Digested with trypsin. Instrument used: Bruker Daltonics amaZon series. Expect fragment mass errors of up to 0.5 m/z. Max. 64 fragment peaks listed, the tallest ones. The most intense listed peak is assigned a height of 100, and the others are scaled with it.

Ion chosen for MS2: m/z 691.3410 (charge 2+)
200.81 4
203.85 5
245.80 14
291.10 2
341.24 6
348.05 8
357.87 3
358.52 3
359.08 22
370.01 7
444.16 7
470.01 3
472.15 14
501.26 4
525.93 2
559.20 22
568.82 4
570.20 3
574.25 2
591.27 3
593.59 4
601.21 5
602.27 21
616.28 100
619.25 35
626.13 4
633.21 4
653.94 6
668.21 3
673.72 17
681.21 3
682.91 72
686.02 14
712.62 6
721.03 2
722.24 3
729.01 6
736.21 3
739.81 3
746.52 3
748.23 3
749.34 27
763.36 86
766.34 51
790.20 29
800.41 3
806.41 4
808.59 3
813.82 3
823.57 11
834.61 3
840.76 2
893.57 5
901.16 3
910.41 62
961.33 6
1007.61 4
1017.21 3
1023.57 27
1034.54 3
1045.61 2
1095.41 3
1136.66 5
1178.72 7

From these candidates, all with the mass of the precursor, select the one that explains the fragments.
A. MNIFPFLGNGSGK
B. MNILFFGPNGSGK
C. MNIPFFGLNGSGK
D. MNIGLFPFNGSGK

Answer: B

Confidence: 0.99
Interpreted peaks: [(291.10, "y3"), (348.05, "y4"), (559.20, "y6"), (616.28, "y7"), (763.36, "y8"), (910.41, "y9"), (1023.57, "y10"), (1136.66, "y11"), (568.82, "y11^2+"), (359.08, "b3"), (472.15, "b4"), (619.25, "b5"), (766.34, "b6"), (1034.54, "b9"), (341.24, "b3-H2O"), (601.21, "b5-H2O"), (602.27, "b5-NH3"), (749.34, "b6-NH3"), (806.41, "b7-NH3"), (591.27, "a5")]